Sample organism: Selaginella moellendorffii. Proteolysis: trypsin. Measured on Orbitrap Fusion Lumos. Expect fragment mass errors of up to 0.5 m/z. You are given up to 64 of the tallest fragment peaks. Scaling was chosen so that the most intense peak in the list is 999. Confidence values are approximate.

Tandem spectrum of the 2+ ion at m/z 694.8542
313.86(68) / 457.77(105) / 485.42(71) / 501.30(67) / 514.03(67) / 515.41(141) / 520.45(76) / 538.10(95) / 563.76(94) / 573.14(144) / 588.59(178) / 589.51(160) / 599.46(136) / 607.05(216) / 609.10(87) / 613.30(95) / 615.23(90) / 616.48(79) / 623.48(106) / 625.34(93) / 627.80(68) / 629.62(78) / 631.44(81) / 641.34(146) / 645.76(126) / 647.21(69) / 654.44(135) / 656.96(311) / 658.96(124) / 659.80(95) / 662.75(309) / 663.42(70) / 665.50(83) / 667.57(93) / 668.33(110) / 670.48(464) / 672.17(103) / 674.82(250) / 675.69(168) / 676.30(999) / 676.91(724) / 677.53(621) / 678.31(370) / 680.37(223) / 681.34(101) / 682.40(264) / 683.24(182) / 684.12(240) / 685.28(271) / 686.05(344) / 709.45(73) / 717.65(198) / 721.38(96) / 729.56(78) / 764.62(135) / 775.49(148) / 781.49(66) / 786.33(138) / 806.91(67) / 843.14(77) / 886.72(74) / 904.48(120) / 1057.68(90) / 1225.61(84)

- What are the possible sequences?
  ATQALEVSGQEQK (prob. 0.99)

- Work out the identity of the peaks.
  b5 485.42
y4-17 515.41
y11(2+) 609.10
y6 676.30
precursor-18(2+) 686.05
y7 775.49
y8 904.48
b12-17 1225.61